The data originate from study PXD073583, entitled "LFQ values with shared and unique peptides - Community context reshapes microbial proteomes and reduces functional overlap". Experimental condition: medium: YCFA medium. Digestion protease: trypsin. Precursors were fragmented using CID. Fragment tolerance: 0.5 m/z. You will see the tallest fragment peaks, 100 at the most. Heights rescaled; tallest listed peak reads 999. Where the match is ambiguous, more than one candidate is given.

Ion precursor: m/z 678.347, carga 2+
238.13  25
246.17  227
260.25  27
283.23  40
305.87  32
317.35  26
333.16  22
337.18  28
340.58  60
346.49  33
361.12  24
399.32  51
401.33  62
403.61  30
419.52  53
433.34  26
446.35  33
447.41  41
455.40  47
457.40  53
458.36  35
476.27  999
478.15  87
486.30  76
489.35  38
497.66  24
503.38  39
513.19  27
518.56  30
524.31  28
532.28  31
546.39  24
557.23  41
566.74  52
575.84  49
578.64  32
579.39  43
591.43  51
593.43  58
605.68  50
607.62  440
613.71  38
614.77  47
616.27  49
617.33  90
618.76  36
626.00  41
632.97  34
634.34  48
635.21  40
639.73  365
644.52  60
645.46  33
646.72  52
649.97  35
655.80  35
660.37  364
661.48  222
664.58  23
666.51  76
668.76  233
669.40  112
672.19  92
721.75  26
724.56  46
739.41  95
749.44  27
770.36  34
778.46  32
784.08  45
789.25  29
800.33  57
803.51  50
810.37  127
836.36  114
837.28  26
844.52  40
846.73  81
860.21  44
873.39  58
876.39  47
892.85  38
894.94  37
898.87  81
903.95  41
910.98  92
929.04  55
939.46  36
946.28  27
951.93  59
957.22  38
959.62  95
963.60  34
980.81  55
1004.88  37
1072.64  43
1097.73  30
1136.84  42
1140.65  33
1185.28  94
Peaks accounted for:
y2	246.17
y3	333.16
b6	617.33
p-H2O++	669.40
y7	739.41
y8	810.37
b9	876.39
y9-H2O	939.46
Ranked matches:
- AVLDFAGSDFSVK (fairly high)
Modified residues: none
Formula: C62H94N14O20
Intensity explained: 10%
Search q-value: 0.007
Organism: Butyrivibrio fibrisolvens